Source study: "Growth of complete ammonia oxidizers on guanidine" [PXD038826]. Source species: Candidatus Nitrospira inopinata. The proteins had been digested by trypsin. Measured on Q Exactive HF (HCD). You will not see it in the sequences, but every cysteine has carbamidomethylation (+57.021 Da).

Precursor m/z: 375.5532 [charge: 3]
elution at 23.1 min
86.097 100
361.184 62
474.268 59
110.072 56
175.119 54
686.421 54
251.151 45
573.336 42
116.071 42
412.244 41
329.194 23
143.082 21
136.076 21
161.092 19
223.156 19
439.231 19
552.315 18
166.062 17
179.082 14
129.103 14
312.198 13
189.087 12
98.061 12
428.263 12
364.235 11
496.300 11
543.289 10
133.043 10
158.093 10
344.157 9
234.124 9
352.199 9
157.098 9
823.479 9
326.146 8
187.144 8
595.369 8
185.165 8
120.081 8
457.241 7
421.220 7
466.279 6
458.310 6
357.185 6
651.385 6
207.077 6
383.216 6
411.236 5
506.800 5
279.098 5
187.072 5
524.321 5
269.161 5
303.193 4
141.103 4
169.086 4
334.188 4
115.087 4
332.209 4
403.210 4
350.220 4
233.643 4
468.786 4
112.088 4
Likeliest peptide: STIHLVIGER
Estimated probability: 99%
Formula: C49H85N15O15 | Mass error: +2.5 ppm | Bond coverage: 7 of 9 | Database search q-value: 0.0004 | Taxon: Candidatus Nitrospira | Observed mass: 1123.638 Da | Order taken from the database: S1-T2, G8-E9
Ions assigned: 175.119 y1; 361.184 y3; 474.268 y4; 573.336 y5; 686.421 y6; 823.479 y7; 412.244 y7 2+; 468.786 y8 2+; 189.087 b2; 439.231 b4; 552.315 b5; 651.385 b6; 158.093 y1-NH3; 344.157 y3-NH3; 457.241 y4-NH3; 421.220 b4-H2O; 161.092 a2; 411.236 a4; 524.321 a5; 187.072 internal GE; 223.156 internal IH-CO; 251.151 internal IH; 334.188 internal TIH-H2O; 350.220 internal HLV; 352.199 internal TIH; 364.235 internal IHL; 86.097 imm(L/I); 110.072 imm(H); 112.088 imm(R-NH3)